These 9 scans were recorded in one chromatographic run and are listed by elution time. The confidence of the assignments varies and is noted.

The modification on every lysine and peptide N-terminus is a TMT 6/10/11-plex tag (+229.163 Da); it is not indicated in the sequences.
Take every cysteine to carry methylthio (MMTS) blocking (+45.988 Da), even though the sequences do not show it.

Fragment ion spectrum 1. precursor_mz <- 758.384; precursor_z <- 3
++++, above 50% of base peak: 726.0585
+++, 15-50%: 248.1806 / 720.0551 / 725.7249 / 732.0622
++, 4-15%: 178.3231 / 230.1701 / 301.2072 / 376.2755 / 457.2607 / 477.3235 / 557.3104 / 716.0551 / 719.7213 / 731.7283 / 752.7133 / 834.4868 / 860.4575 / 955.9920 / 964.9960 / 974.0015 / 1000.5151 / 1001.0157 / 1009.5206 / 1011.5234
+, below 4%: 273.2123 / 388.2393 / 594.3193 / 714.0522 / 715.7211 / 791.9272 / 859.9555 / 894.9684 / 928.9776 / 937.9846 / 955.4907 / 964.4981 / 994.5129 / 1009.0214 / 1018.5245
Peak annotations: none
Sequence: no peptide assigned

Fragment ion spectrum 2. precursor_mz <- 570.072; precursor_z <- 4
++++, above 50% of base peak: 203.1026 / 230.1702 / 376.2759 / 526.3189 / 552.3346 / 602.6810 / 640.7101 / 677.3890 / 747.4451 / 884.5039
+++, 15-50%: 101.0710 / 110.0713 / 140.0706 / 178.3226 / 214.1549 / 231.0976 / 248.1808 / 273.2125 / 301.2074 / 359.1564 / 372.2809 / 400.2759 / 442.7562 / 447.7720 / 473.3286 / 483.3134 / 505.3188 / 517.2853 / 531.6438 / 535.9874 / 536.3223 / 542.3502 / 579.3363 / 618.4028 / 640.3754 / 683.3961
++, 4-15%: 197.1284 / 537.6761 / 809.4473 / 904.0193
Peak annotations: none
Sequence: unassigned

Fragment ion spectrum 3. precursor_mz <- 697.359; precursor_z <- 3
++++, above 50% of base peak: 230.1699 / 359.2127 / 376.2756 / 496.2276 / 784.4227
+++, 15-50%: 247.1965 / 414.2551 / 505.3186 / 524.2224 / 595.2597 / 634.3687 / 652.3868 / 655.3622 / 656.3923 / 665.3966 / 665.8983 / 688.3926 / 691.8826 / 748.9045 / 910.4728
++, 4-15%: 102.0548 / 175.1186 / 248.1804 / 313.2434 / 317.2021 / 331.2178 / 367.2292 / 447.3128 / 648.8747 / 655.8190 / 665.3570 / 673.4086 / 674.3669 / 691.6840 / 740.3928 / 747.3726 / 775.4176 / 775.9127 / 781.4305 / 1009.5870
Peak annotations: none
Sequence: not identified

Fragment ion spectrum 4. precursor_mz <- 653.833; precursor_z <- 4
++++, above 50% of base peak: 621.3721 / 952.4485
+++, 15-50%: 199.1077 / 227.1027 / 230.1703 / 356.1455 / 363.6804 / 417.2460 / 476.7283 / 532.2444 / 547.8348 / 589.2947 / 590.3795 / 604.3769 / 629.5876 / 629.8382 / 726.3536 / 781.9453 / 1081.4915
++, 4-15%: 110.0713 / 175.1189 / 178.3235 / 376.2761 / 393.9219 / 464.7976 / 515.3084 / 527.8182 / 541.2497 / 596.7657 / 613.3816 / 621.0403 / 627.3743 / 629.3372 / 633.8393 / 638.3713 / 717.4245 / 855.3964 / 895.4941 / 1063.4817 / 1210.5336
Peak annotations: none
Sequence: unknown

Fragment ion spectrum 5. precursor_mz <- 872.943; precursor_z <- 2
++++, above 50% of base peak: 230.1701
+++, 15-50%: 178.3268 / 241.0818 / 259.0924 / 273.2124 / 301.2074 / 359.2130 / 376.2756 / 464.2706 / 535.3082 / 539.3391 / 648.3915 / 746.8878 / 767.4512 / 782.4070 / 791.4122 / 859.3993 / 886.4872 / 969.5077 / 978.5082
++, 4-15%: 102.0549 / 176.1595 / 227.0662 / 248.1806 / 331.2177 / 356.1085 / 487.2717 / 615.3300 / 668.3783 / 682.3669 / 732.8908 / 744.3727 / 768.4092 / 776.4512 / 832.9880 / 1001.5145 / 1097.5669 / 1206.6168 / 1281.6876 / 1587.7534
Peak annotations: none
Sequence: unidentified
A peptide near this m/z would explain some peaks: AYALQSDVEYK [z=2] - y1 376.2756, b2 464.2706, b3 535.3082, y2 539.3391, b4 648.3915, y3 668.3783, y4 767.4512, b5 776.4512, y6 969.5077, b7 978.5082, y7 1097.5669, b9 1206.6168, y9 1281.6876

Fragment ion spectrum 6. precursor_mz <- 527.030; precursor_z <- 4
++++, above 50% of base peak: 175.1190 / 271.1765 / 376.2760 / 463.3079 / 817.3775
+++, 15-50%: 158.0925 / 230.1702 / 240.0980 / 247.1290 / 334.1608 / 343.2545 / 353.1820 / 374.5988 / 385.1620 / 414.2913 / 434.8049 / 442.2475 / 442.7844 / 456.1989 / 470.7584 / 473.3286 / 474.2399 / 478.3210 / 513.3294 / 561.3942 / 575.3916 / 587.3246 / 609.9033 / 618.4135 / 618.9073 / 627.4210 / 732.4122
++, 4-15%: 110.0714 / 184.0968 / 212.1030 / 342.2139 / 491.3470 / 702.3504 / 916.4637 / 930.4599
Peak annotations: none
Sequence: unknown

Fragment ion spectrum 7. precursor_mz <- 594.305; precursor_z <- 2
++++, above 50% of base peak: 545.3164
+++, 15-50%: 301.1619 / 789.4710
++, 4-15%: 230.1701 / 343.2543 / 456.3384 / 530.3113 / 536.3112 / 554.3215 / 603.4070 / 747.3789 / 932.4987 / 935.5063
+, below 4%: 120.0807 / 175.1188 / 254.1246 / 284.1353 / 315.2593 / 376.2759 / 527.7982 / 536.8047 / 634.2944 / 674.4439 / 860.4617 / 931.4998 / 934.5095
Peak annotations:
120.0807  imm. F
175.1188  y1
230.1701  cleaved tag
301.1619  y3-H3PO4
315.2593  a1
343.2543  b1
456.3384  b2
545.3164  p-H3PO4 2+
603.4070  b3
634.2944  y6-H3PO4
674.4439  b4
747.3789  y7-H3PO4
789.4710  b5
Sequence: LIFADGS[Phospho]R
Confidence: 90%
Alternatives: -
Chemical formula: C47[13C]4H84N12[15N]O17P; Theoretical neutral mass: 1186.5950 Da; From protein: Phosphoglucomutase-1 (Pgm1, Q9D0F9); Location: 492-499

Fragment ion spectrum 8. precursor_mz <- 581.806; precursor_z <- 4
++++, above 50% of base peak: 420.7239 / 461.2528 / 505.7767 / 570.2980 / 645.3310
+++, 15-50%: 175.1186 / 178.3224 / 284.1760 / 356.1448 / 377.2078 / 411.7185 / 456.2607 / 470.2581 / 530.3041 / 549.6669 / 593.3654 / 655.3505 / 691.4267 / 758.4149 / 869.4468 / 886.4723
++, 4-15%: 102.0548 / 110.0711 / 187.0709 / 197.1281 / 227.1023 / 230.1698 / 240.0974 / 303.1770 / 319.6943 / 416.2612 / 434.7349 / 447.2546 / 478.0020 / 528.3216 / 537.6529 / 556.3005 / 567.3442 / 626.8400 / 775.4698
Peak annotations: none
Sequence: none found

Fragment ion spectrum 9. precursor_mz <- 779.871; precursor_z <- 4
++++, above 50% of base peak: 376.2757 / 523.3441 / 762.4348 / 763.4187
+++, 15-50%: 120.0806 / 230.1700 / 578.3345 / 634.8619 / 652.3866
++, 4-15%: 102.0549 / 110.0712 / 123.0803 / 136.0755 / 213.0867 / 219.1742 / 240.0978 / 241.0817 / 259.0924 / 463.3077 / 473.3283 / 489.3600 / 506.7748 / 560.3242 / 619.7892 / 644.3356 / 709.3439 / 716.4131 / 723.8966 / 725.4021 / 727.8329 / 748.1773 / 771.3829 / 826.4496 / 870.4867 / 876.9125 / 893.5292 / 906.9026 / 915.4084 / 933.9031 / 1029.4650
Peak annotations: none
Sequence: no confident match

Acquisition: Species of origin: Mus musculus. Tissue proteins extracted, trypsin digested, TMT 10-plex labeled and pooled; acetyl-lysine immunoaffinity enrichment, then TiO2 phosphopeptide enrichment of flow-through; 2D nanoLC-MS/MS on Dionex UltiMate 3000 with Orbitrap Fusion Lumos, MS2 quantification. Experimental condition: strain: C57BL/6J; material: quadriceps muscle; extract: TiO2 phosphopeptide enrichment (acetyl-lysine flow-through); sex: male; mixed groups: young, aged, aged + Corylin, pooled reference. Cleavage enzyme: trypsin. The mass spectrometer used for acquisition was Orbitrap Fusion Lumos.